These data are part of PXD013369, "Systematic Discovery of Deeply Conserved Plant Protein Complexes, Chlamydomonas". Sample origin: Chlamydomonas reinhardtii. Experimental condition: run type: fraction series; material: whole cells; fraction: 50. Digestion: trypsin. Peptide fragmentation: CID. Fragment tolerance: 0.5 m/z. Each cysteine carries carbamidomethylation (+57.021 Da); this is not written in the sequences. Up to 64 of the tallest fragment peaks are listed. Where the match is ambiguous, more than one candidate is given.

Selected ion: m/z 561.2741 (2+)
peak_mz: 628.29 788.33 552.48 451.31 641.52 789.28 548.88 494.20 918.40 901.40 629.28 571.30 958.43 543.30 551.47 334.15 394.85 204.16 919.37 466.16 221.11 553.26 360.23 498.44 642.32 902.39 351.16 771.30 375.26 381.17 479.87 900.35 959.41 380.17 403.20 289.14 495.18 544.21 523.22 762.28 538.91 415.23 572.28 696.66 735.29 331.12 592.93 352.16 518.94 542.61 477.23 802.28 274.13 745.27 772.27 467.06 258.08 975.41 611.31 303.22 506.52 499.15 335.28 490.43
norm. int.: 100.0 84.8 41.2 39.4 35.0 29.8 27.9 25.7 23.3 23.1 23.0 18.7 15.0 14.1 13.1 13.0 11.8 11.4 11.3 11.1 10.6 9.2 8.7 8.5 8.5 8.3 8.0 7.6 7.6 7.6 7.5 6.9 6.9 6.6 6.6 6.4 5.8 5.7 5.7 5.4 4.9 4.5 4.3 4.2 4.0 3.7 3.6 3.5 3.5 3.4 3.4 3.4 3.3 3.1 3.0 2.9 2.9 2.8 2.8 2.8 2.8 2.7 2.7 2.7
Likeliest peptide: YGLCGPNGVGK [confident, 99%]
Formula: C48H76N14O15S
Precursor error: +0.1 ppm
Matched intensity: 72%
Cleavages seen: 9 of 10
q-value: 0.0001
Protein: Elongation factor 3 (CHLRE_04g222700v5, A8ISZ1)
Protein positions: 473-483
Species: Chlamydomonas reinhardtii
Order not shown by the fragments: P6-N7
Annotation: 204.16 is y_2, 221.11 is b_2, 303.22 is y_3, 334.15 is b_3, 360.23 is y_4, 394.85 is y_8^2, 451.31 is y_9^2, 466.16 is a_4, 479.87 is y_10^2, 494.20 is b_4, 495.18 is b_4 M+1, 523.22 is a_5, 552.48 is precursor-H2O^2, 571.30 is y_6, 572.28 is y_6 M+1, 611.31 is y_7-NH3, 628.29 is y_7, 629.28 is y_7 M+1, 745.27 is b_7-NH3, 762.28 is b_7, 771.30 is y_8-NH3, 772.27 is y_8-NH3 M+1, 788.33 is y_8, 789.28 is y_8 M+1, 802.28 is b_8-NH3, 900.35 is b_9-H2O, 901.40 is y_9, 902.39 is y_9 M+1, 918.40 is b_9, 919.37 is b_9 M+1, 958.43 is y_10, 959.41 is y_10 M+1, 975.41 is b_10